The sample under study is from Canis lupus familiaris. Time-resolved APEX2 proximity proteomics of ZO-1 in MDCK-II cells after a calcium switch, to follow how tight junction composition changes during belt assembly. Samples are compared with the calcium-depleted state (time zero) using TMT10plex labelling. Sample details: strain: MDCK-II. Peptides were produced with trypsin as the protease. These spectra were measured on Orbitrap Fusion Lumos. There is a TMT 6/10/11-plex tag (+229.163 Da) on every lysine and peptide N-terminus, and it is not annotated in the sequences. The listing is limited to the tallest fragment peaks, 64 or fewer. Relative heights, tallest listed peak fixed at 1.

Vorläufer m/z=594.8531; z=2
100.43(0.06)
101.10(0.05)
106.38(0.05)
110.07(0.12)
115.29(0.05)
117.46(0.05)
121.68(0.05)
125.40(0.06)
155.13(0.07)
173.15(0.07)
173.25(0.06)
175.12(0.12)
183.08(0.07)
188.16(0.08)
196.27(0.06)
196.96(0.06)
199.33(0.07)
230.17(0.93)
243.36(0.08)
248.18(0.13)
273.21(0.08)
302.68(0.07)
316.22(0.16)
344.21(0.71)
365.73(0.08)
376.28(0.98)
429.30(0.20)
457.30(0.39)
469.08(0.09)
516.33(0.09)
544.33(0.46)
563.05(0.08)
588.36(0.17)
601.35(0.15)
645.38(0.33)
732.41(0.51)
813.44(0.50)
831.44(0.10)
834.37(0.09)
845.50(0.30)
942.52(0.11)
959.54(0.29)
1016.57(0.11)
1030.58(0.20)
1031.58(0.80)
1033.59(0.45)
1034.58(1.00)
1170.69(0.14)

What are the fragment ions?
[(376.28, "y1 +K"), (588.36, "y3 +PD"), (645.38, "y4 +G"), (732.41, "y5 +S"), (845.50, "y6 +L"), (344.21, "b1 +N"), (457.30, "b2 +L"), (544.33, "b3 +S"), (601.35, "b4 +G"), (813.44, "b6 +PD"), (316.22, "a1"), (429.30, "a2"), (516.33, "a3"), (230.17, "intact tag")]

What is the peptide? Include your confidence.
NLSGPDK
How sure: high, 98%

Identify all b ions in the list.
b1, b2, b3, b4 and b6.

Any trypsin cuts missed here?
Zero missed sites.

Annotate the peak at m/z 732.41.
That's y5 at m/z 732.41, in other words the last 5 residues (SGPDK), charge 1+.

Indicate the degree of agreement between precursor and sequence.
The mass error is +0.1 ppm, as the calculated m/z is 594.8531.